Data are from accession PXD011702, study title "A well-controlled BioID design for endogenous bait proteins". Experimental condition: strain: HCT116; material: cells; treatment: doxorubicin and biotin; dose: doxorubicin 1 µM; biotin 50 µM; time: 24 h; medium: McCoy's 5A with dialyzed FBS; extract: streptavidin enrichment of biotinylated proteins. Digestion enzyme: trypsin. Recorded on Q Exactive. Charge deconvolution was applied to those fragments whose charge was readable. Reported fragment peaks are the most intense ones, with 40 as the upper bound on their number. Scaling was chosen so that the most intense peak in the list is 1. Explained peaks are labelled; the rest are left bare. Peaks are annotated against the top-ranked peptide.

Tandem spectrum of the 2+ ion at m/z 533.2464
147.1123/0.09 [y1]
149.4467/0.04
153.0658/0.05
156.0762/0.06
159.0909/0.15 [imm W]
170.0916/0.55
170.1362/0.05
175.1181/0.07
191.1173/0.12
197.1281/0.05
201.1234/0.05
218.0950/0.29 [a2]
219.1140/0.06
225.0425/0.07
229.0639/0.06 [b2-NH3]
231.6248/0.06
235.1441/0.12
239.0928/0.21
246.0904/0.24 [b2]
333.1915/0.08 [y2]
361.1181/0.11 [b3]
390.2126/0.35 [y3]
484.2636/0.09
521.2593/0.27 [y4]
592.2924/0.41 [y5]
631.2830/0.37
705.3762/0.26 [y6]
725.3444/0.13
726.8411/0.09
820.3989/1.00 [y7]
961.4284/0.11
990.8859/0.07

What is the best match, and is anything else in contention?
{"NMDIAMGWK": "high"}

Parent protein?
tRNA methyltransferase 10 homolog C (TRMT10C, Q7L0Y3), residues 186 to 194.